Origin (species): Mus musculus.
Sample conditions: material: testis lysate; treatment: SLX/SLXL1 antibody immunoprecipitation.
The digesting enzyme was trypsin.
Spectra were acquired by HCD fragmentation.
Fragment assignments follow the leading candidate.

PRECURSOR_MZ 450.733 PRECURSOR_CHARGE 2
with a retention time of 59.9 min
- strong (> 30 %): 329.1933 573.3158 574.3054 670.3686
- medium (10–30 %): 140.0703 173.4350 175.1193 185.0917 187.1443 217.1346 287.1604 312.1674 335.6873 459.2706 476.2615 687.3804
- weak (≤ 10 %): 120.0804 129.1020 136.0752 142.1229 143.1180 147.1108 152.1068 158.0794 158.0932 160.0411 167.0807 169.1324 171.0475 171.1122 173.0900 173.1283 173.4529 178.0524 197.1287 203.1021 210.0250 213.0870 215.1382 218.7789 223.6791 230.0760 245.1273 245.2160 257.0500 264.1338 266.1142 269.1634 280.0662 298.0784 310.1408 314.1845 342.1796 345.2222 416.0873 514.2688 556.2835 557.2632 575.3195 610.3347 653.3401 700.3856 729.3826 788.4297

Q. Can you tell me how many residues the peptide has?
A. Number of residues: 8.

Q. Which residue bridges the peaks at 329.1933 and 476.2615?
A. The peaks are 147.0682 apart, matching phenylalanine (F) with residue mass 147.0684.

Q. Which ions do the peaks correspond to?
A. 175.12 y1 +R | 329.19 y3 +PG | 476.26 y4 +F | 573.32 y5 +P | 287.16 y5^2+ | 670.37 y6 +P | 335.69 y6^2+ | 158.09 y1-NH3 | 312.17 y3-NH3 | 556.28 y5-NH3 | 653.34 y6-NH3 | 213.09 b2-H2O | 310.14 b3-H2O | 203.10 a2 | 217.13 PF-CO internal | 245.13 PF internal | 342.18 PPF internal | 120.08 imm(F)

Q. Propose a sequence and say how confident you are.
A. ETPPFPGR, 99%

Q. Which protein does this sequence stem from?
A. Leucine-rich repeat-containing protein 49 (Lrrc49, Q91YK0), residues 43 to 50.

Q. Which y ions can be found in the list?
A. y1, y3, y4, y5 and y6.

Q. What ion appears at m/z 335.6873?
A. Peak m/z 335.6873 -> y6^2+: the last 6 residues (PPFPGR), charge 2+.